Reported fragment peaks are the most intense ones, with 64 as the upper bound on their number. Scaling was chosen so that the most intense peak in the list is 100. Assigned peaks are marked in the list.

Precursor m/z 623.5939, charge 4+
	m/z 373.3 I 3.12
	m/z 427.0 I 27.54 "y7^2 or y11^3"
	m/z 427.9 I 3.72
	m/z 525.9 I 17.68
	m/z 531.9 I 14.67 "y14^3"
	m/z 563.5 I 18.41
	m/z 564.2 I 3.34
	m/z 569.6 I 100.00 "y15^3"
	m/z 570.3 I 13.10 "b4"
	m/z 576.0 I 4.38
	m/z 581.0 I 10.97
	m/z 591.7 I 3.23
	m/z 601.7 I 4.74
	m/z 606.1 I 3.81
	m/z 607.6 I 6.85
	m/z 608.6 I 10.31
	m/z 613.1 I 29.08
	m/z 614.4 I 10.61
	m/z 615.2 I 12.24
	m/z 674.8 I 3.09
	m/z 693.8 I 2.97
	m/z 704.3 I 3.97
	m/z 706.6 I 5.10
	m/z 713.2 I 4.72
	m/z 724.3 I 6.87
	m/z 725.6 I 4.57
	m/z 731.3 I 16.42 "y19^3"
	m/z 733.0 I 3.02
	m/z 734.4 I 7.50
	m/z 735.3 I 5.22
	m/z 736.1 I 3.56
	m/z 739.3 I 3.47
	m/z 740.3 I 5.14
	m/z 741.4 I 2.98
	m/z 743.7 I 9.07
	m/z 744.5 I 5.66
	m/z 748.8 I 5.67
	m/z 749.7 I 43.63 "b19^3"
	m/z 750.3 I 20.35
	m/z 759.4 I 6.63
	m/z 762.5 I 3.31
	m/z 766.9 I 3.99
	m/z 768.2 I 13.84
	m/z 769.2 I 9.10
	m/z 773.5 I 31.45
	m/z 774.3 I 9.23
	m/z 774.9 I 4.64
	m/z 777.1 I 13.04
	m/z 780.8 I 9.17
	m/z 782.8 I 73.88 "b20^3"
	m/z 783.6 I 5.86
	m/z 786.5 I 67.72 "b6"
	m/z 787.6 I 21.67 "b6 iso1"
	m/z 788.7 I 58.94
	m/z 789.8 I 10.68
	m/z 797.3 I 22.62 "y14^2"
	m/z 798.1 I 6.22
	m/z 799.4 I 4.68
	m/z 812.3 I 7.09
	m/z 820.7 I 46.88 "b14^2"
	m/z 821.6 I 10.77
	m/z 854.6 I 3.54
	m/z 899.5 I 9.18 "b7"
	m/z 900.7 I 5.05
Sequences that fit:
1. [+43.0058]-EQLRTDLPAFRPGDTLRVHVK, probability 70%

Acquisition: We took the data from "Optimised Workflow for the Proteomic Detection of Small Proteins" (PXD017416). Material from Bacillus subtilis subsp. subtilis str. 168 was analysed. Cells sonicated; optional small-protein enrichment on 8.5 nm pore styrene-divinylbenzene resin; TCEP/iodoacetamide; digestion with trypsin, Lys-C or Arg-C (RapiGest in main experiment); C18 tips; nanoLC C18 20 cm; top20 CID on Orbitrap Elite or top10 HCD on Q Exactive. Sample details: strain: 168 trp+; material: cells; extract: Lys-C digest; method: LTQ Orbitrap Elite, CID. The proteins were cleaved with trypsin. Fragmented by CID. MS2 resolution: low (0.5 m/z tolerance).